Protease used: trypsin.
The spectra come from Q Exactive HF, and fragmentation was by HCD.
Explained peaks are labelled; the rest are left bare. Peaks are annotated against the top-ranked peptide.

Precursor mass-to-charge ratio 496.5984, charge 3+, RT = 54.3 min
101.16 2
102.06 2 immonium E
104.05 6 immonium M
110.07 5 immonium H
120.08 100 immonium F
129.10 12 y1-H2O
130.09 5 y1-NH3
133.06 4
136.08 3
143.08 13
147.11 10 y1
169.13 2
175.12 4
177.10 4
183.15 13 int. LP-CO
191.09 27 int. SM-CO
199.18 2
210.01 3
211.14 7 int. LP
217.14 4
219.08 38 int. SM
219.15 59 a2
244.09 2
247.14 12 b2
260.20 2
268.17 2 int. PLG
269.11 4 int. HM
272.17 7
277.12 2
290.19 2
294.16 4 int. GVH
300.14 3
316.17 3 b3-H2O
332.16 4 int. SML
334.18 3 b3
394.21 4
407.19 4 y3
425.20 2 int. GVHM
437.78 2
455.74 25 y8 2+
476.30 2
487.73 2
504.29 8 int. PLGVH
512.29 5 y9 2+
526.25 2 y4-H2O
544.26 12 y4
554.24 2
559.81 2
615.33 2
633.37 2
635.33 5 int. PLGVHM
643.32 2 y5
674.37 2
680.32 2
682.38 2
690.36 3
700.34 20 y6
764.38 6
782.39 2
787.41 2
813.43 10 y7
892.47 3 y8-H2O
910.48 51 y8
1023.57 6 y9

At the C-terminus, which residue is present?
Lysine [K].

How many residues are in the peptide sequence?
It contains 13 residues.

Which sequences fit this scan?
FVSMLPLGVHMEK, 99%

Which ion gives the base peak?
m/z 120.08 is immonium F: the immonium ion of phenylalanine.